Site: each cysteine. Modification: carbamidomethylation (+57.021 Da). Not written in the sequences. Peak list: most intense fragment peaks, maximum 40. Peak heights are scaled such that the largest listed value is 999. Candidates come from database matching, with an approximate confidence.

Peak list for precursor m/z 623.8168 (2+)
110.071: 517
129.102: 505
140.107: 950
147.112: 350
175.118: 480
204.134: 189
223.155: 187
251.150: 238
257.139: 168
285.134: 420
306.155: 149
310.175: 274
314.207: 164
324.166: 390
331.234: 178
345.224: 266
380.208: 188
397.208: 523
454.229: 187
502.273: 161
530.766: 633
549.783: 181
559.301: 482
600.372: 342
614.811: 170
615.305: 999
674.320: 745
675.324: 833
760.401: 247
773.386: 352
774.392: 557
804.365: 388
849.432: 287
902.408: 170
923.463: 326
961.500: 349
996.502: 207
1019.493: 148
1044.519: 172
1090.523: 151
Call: SVHYCPATK(prop)K
Reliability: 0.90
Theoretical neutral mass: 1245.6176 Da; Error: +1.2 ppm; Share of listed intensity explained: 35%; Cleavages seen: 6 of 9; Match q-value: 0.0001; Order not fixed by the main ion series: S1-V2, P6-T8
Annotated peaks:
imm H	110.071
y1-H2O	129.102
y1	147.112
b3-H2O	306.155
y2-NH3	314.207
b3	324.166
y2	331.234
y8^2+	530.766
y5	600.372
parent-H2O^2+	614.811
parent-NH3^2+	615.305
y6	760.401
y7	923.463

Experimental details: Species in the dataset: Escherichia coli and Homo sapiens. Sample details: strain: A549; material: cells; treatment: 4% formaldehyde fixation; dose: 1 mM labeling reagent; time: 30 min labeling; medium: Ham's F-12K with 10% FBS. Digestion protease: trypsin. Spectra were acquired by HCD fragmentation; the instrument was Orbitrap Eclipse.